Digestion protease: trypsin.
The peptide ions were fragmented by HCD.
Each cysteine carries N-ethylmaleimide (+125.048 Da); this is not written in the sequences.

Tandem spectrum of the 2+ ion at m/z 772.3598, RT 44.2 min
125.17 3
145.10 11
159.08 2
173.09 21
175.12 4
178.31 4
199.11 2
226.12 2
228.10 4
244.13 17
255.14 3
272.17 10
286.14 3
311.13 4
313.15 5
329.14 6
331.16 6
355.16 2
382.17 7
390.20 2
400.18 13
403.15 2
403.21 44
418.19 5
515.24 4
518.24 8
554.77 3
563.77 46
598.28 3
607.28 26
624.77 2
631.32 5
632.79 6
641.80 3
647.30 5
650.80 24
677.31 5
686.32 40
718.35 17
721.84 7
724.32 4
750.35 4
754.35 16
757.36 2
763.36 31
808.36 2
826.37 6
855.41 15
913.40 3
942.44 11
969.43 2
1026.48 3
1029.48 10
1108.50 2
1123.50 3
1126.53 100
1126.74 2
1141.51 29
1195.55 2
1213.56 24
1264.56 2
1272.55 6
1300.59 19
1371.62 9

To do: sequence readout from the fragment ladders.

With a charge of 2+, the precursor at m/z 772.3598 amounts to 1542.705 Da as a neutral molecule.

y-ion series, C-terminus onward, starting at 19.018 (water plus a proton):
y1 175.12: +156.10 = R
y2 272.17: +97.05 = P
y3 403.21: +131.04 = M
y4 518.24: +115.03 = D
y5 631.32: +113.08 = L/I
y6 718.35: +87.03 = S
y7 855.41: +137.06 = H
y8 942.44: +87.03 = S
y9 1029.48: +87.04 = S
y10 1126.53: +97.05 = P
y11 1213.56: +87.03 = S
y12 1300.59: +87.03 = S
y13 1371.62: +71.03 = A
Between the last y ion and the whole peptide (MH+): 172.09 = tentatively A + T, order unknown

The b series goes from the N-terminus, and its starting value is a proton (1.007):
b2 173.09: +172.08 = tentatively A + T, order unknown
b3 244.13: +71.04 = A
b4 331.16: +87.03 = S
b5 418.19: +87.03 = S
b6 515.24: +97.05 = P
b? 826.37: +311.13 = a gap, not read here
b? 913.40: +87.03 = S
b? 1026.48: +113.08 = L/I
b? 1141.51: +115.03 = D
b? 1272.55: +131.04 = M
How far from the last b ion to MH+ minus water? 253.15 = tentatively P + R, order unknown

Result: [gap 172.08]ASSPSSHSLDMPR, incomplete where a mass is shown. L = Leu or Ile.

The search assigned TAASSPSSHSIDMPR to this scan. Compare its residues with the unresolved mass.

TA accounts for the 172.08 gap (calc. 172.085).
The whole peptide comes to 1542.710 Da, against 1542.705 measured.

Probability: 99%
Fragment ions:
a2: 145.10
internal AS: 159.08
b2: 173.09
y1: 175.12
b3-H2O: 226.12
b3: 244.13
y2-NH3: 255.14
y2: 272.17
b4-H2O: 313.15
b4: 331.16
a5: 390.20
b5-H2O: 400.18
y3: 403.21
b5: 418.19
b6: 515.24
y4: 518.24
y10-H2O²⁺: 554.77
y10²⁺: 563.77
y11-H2O²⁺: 598.28
y11²⁺: 607.28
y5: 631.32
y12-H2O²⁺: 641.80
y12²⁺: 650.80
y13-H2O²⁺: 677.31
y13²⁺: 686.32
y6: 718.35
y14²⁺: 721.84
p-H2O²⁺: 763.36
b9-H2O: 808.36
b9: 826.37
y7: 855.41
b10: 913.40
y8: 942.44
b11: 1026.48
y9: 1029.48
b12-H2O: 1123.50
y10: 1126.53
b12: 1141.51
y11-H2O: 1195.55
y11: 1213.56
b13: 1272.55
y12: 1300.59
y13: 1371.62